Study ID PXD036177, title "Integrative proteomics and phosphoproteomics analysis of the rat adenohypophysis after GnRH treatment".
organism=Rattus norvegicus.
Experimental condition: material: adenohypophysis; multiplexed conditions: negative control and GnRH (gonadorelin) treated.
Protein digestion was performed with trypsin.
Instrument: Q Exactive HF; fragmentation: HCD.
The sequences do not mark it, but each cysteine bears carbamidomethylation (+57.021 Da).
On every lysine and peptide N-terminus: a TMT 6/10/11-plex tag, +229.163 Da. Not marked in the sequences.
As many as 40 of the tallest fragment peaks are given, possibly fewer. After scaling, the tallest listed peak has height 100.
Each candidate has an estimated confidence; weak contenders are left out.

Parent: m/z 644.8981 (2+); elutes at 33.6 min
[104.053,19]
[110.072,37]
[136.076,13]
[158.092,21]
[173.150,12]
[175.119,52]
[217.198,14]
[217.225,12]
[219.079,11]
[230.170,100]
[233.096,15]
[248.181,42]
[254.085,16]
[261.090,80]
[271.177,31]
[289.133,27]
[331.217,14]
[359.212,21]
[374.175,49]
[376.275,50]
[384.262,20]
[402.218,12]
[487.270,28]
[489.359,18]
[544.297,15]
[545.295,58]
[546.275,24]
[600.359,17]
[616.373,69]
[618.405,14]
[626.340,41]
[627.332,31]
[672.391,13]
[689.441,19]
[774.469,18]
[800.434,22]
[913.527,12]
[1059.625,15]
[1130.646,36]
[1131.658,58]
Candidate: EQIAELK
Probability correct: 0.65
Next best: EQLAELK, probability 0.35
Mass alone cannot separate the I and L versions.
Assignments (best match): whole tag at 230.17 | y1 at 376.28 | b2 at 487.27 | b5 at 800.43 | b1 at 359.21 | y4 at 689.44 | y2 at 489.36 | b3 at 600.36 | a1 at 331.22 | y3 at 618.41 | b6 at 913.53